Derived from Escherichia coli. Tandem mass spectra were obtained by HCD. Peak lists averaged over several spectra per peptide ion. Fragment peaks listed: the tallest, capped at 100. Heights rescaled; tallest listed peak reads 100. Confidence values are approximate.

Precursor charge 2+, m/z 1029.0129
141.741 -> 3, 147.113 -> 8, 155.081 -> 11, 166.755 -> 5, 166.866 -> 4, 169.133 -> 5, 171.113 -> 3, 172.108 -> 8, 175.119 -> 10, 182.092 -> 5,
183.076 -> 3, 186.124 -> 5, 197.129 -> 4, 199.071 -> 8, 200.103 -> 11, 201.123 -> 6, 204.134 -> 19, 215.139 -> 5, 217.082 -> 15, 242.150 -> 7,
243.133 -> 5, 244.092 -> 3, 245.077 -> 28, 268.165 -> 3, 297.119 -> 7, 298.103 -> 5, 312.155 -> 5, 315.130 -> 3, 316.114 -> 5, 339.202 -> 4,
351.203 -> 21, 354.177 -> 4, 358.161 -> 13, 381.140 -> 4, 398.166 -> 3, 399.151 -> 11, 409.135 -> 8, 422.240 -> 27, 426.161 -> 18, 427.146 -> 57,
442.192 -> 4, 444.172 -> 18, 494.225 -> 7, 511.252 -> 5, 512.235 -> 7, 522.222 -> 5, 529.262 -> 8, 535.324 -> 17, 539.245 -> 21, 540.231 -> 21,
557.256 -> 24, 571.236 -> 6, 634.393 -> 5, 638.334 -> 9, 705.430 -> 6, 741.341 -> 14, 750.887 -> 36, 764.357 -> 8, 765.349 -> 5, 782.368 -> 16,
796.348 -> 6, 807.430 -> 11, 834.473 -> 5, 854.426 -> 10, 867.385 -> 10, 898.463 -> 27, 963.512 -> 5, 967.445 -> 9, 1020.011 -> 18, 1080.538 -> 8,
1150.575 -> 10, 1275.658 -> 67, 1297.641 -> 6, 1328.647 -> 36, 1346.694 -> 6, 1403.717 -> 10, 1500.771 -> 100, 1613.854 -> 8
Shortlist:
#1 QAN[+0.9840]ELPGAPSQEEAVIAFGK, confident, 99%
Chemical formula: C90H141N23O32
Theoretical neutral mass: 2056.0113 Da
Share of listed intensity explained: 74%
From protein: DNA-binding dual transcriptional regulator OmpR (ompR, P0AA16)
Taxon: Escherichia coli
Fragment annotation:
* 147.11 = y1
* 155.08 = int. PG
* 171.11 = int. AV
* 172.11 = a2
* 182.09 = b2-H2O
* 183.08 = b2-NH3
* 186.12 = y2-H2O
* 200.10 = b2
* 204.13 = y2
* 215.14 = int. EL-CO
* 217.08 = int. N[+0.9840]E-CO
* 243.13 = int. EL
* 245.08 = int. N[+0.9840]E
* 268.17 = int. LPG
* 297.12 = b3-H2O
* 298.10 = b3-NH3
* 315.13 = b3
* 316.11 = int. AN[+0.9840]E
* 339.20 = int. LPGA
* 351.20 = y3
* 358.16 = int. N[+0.9840]EL
* 422.24 = y4
* 426.16 = b4-H2O
* 427.15 = b4-NH3
* 442.19 = int. PSQE
* 444.17 = b4
* 529.26 = a5
* 535.32 = y5
* 539.25 = b5-H2O
* 540.23 = b5-NH3
* 557.26 = b5
* 571.24 = int. PSQEE
* 634.39 = y6
* 638.33 = y12 2+
* 705.43 = y7
* 750.89 = y15 2+
* 764.36 = b8-H2O
* 765.35 = b8-H2O M+1
* 782.37 = b8
* 807.43 = y16 2+
* 834.47 = y8
* 963.51 = y9
* 1020.01 = parent-H2O 2+
* 1275.66 = y12
* 1346.69 = y13
* 1403.72 = y14
* 1500.77 = y15
* 1613.85 = y16